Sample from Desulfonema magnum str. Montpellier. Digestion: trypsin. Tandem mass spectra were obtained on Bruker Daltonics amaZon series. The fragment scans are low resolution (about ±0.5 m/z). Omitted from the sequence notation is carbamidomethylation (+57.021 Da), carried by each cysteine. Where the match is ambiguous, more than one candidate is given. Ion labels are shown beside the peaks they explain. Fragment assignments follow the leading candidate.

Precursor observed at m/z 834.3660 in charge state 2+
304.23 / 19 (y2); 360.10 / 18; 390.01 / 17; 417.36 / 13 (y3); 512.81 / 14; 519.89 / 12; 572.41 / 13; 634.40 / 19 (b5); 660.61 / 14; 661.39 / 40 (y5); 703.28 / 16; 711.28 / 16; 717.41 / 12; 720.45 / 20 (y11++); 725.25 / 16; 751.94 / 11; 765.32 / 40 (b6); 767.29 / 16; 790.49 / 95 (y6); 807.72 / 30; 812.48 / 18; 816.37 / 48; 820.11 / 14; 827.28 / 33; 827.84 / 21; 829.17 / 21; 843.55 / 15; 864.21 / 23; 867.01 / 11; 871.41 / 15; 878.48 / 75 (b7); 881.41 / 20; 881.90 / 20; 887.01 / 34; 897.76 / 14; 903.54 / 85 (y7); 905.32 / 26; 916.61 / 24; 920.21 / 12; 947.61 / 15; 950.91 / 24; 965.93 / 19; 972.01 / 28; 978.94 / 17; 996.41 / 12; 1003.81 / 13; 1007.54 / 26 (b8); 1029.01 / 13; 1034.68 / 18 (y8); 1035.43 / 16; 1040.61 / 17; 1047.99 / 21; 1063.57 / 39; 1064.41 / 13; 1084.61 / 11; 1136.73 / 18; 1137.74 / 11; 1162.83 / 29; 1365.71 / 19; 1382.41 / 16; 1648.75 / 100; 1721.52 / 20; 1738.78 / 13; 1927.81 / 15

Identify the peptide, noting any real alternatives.
LDFEEMIEEDLER [99%]

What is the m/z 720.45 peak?
m/z 720.45 is identified as y11++, representing the last 11 residues (FEEMIEEDLER), charge 2+.